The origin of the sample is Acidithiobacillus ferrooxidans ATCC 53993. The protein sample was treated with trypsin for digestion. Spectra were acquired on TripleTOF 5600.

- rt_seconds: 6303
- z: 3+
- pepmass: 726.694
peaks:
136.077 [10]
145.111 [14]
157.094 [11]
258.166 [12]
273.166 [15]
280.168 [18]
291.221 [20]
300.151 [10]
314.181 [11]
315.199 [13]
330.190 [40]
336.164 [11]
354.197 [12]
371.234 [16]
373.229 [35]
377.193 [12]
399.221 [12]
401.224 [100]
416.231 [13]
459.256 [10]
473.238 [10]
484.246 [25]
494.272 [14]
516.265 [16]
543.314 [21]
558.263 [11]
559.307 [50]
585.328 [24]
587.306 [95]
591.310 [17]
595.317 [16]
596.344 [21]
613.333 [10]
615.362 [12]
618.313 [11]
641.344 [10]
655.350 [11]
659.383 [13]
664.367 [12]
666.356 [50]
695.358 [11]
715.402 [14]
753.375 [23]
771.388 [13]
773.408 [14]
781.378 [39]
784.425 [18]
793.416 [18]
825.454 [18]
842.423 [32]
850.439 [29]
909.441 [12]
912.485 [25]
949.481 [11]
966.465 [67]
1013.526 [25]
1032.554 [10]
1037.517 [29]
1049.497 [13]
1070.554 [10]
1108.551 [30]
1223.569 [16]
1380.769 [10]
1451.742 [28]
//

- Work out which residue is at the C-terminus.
  Residue: arginine (R).

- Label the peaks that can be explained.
  Imm-Y at 136.077; tag ion at 145.111; b2 at 273.166; y3-NH3 at 314.181; b3 at 330.190; a4 at 373.229; b4 at 401.224; y4 at 494.272; a5 at 559.307; b5 at 587.306; y5 at 595.317; y6 at 666.356; b7-H2O at 753.375; b7 at 771.388; y7 at 781.378; b8 at 842.423; y8 at 909.441; y9 at 966.465; y10 at 1037.517; b10 at 1070.554; y11 at 1108.551; y12 at 1223.569

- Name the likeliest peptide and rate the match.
  [iTRAQ4plex]-GAGAWPSALDAAGQDATYVGR
Estimated probability: 0.99

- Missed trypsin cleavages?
  None.

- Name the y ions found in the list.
  y4, y5, y6, y7, y8, y9, y10, y11 and y12.

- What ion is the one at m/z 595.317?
  The peak at m/z 595.317 is assigned to y5, which represents the last 5 residues (TYVGR), charge 1+.